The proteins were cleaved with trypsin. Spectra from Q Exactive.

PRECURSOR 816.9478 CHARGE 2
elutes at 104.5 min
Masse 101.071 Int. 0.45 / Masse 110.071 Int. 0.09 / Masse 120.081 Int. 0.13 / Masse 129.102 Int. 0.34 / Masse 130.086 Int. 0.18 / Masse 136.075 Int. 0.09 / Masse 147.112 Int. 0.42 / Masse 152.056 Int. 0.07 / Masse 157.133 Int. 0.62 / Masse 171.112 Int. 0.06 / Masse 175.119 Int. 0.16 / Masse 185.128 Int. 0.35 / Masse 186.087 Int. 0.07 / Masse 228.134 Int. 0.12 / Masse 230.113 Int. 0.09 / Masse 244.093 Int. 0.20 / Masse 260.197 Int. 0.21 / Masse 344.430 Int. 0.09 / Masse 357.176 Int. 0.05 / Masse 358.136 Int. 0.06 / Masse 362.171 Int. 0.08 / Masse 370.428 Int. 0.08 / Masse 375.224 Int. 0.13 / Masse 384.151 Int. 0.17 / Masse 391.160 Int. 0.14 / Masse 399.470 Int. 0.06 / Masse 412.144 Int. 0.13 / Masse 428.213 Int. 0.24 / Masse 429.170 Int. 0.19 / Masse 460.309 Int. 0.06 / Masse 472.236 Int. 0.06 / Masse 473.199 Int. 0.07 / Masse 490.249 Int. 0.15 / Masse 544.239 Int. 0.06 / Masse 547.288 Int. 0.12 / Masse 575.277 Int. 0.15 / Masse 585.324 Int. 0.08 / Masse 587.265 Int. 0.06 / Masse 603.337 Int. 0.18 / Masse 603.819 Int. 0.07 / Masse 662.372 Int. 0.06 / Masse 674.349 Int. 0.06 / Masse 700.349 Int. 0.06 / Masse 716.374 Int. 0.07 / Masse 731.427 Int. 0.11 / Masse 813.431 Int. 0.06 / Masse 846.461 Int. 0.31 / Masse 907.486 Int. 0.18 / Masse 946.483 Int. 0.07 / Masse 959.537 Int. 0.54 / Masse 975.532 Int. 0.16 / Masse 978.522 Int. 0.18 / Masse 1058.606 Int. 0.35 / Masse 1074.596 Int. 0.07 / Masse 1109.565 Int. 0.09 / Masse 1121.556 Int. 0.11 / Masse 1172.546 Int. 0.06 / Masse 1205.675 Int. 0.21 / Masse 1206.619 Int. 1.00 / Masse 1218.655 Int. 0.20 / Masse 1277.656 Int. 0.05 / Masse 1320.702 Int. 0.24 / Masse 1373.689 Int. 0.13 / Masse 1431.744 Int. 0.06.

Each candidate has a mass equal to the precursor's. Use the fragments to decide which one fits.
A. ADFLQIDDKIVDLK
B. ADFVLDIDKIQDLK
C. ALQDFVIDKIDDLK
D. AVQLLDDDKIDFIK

Candidate C. Matched b and y ions stand at 6 for A, 4 for B, 16 for C and 4 for D.

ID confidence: 99%
Matched peaks:
y1 147.112
y2 260.197
y3 375.224
y4 490.249
y5 603.337
y6 731.427
y7 846.461
y8 959.537
y9 1058.606
y10 1205.675
y11 1320.702
b2 185.128
b4 428.213
b5 575.277
b6 674.349
b12 1373.689
y1-18 129.102
y1-17 130.086
y4-18 472.236
y5-18 585.324
y12-17 1431.744
y12-17^2+ 716.374
a2 157.133
a5 547.288
int QD 244.093
int LQD 357.176
int DFV 362.171
int QDF 391.160
immonium Q 101.071
immonium F 120.081